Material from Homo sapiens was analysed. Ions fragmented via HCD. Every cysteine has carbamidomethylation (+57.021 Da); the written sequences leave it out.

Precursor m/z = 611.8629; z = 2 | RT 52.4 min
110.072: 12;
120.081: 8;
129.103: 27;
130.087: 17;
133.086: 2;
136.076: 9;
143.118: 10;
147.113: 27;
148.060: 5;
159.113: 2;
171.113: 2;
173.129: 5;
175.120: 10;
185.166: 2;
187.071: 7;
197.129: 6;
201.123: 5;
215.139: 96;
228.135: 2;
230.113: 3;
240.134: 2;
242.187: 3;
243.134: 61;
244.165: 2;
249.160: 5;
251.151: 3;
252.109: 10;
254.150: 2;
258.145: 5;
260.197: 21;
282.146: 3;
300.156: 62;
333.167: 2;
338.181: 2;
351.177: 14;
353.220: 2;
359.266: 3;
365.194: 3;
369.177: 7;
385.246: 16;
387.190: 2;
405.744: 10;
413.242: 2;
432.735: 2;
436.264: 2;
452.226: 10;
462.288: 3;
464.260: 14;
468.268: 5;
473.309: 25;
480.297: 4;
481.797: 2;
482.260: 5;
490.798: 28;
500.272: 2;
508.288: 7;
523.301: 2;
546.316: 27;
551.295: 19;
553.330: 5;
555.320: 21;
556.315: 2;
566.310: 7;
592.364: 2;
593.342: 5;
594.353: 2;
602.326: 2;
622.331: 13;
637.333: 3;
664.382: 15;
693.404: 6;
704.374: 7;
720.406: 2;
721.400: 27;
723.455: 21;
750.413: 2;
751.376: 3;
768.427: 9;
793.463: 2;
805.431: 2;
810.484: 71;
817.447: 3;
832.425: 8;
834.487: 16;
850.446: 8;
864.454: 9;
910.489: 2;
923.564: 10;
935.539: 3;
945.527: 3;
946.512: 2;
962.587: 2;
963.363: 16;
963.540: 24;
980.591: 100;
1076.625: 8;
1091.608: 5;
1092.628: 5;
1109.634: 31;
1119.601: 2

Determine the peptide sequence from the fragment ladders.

The 2+ precursor ion, m/z 611.8629, has neutral mass 1221.711 Da.

From a start of water plus a proton (19.018), the y ions read from the C-terminal end:
y1 147.113: +128.095 = K
y2 260.197: +113.084 = L/I
y3 359.266: +99.069 = V
y4 473.309: +114.043 = N
y6 723.455: +250.146 = a gap that fits H + L/I (order open)
y7 810.484: +87.029 = S
y8 923.564: +113.080 = L/I
y9 980.591: +57.027 = G
y10 1109.634: +129.043 = E
Delta (MH+ - last y): 113.08 = L/I

b-ion ladder, read starting at the N-terminus, from a single proton (1.007):
b2 243.134: +242.127 = a gap that fits E + L/I, or K + N (order open)
b3 300.156: +57.022 = G
b4 413.242: +113.086 = L/I
b5 500.272: +87.030 = S
b7 750.413: +250.141 = a gap that fits H + L/I (order open)
b8 864.454: +114.041 = N
What is left from the last b ion to MH+ less water: 340.25 = an open gap

So far the sequence reads LEGLS(250.141 Da)NVLK, with masses in place of the unread parts. Read L as L or I.

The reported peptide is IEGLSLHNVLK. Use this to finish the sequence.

Gap 250.141 -> LH (250.143)
Calculated mass 1221.708 Da; observed 1221.711 Da.

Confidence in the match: 0.99
Peak identities: {"immonium H": 110.072, "y1-18": 129.103, "y1-17": 130.087, "int GL-28": 143.118, "y1": 147.113, "int GL": 171.113, "int LS-28": 173.129, "int EG": 187.071, "int LS": 201.123, "a2": 215.139, "int GLS-18": 240.134, "y2-18": 242.187, "b2": 243.134, "int LH": 251.151, "int HN": 252.109, "int GLS": 258.145, "y2": 260.197, "b3-18": 282.146, "b3": 300.156, "int SLH": 338.181, "int HNV": 351.177, "y3": 359.266, "int LHN": 365.194, "a4": 385.246, "int EGLS": 387.190, "y7^2": 405.744, "b4": 413.242, "b8^2": 432.735, "int SLHN": 452.226, "y8^2": 462.288, "int LHNV": 464.260, "y4": 473.309, "y9-18^2": 481.797, "y9^2": 490.798, "b5": 500.272, "y10-18^2": 546.316, "y10^2": 555.320, "y5-17": 593.342, "y6": 723.455, "b7": 750.413, "y7-17": 793.463, "y7": 810.484, "b8": 864.454, "y8": 923.564, "y9-18": 962.587, "y9": 980.591, "y10": 1109.634}